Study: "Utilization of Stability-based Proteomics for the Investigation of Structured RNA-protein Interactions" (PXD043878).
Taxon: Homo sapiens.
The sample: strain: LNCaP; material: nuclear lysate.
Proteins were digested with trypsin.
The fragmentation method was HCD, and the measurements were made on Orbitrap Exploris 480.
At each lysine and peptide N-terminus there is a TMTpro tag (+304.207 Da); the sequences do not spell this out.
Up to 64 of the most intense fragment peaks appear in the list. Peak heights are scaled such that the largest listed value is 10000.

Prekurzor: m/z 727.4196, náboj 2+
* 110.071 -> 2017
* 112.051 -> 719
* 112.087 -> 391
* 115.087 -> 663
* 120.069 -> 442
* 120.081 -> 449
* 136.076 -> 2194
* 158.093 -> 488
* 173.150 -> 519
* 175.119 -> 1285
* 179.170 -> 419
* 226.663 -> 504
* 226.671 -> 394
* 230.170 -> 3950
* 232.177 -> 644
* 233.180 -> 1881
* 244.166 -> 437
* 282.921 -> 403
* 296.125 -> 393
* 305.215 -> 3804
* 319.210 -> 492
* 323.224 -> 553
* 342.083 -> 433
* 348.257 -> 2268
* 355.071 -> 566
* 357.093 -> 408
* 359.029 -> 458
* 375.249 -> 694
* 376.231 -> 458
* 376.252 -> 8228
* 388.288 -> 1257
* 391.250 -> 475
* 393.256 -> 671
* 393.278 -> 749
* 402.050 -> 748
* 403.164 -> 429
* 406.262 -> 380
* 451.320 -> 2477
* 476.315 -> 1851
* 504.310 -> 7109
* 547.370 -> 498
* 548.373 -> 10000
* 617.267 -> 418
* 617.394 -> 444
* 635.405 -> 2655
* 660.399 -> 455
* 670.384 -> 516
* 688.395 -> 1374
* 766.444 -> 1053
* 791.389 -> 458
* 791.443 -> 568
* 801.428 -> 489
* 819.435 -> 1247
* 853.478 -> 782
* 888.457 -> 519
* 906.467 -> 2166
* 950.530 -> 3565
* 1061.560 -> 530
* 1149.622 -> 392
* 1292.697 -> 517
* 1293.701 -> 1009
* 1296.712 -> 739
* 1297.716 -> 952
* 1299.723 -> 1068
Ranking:
  AQPSMSPK - near certain
PTMs: only the fixed ones
Calculated mass: 1452.8256 Da
Precursor mass error: -0.6 ppm
Share of listed intensity explained: 62%
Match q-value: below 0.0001
Protein match: Cytoplasmic 60S subunit biogenesis factor ZNF622 (ZNF622, Q969S3)
Residues: 138-145
Measured neutral mass: 1452.825 Da
Fragment assignments: 451.320: y1 +K | 548.373: y2 +P | 635.405: y3 +S | 766.444: y4 +M | 853.478: y5 +S | 950.530: y6 +P | 376.252: b1 +A | 504.310: b2 +Q | 688.395: b4 +PS | 819.435: b5 +M | 906.467: b6 +S | 617.394: y3-H2O | 1061.560: y7-NH3 | 670.384: b4-H2O | 801.428: b5-H2O | 888.457: b6-H2O | 348.257: a1 | 476.315: a2 | 660.399: a4 | 791.443: a5 | 403.164: int(PSMS) | 305.215: cleaved tag